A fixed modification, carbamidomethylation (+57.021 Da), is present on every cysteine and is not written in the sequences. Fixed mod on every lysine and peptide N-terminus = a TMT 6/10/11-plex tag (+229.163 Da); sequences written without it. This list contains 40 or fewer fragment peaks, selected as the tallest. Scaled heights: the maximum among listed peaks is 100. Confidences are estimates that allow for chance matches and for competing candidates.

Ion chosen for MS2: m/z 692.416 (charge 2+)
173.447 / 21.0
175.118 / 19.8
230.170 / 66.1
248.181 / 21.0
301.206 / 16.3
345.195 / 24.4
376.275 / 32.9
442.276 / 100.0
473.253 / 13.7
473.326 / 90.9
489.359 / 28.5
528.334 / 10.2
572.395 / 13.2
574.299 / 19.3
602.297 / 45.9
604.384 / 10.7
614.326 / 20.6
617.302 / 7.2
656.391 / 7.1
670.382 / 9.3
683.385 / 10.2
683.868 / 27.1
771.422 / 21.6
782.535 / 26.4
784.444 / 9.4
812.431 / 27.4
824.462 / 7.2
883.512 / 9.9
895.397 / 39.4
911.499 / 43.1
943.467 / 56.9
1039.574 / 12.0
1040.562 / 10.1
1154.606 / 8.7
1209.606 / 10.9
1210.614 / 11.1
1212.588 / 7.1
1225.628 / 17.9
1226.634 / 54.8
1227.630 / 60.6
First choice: DQEPIVPK
Probability correct: 99%
Also possible: -
Modified residues: only the fixed ones; Molecular formula: C57[13C]8H108N12[15N]2O18; Calculated monoisotopic mass: 1382.8175 Da; Backbone bonds with an ion: 6 of 7; Observed mass: 1382.817 Da
Fragment ions:
ion	m/z
tag ion	230.17
b(1)	345.20
y(1)	376.28
b(2)	473.25
y(2)	473.33
y(3)	572.40
a(3)	574.30
b(3)	602.30
y(5)	782.54
b(5)	812.43
b(6)	911.50
Likely interfering peptide: DNTGYDLK [z=2] - y(2) 489.36, y(3) 604.38, b(4) 617.30, y(5) 824.46, b(6) 895.40

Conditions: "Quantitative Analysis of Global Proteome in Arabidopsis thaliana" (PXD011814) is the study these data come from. The sample originates from Arabidopsis thaliana. Quantitative proteomics of Arabidopsis thaliana seedlings comparing the gr1 mutant with wild type. Samples were TMT 6-plex labelled, pooled and fractionated by high pH reverse-phase HPLC, so each run is one fraction of the mixed sample. Sample details: material: seedling. The protease used was trypsin. Data were collected with HCD fragmentation on Q Exactive.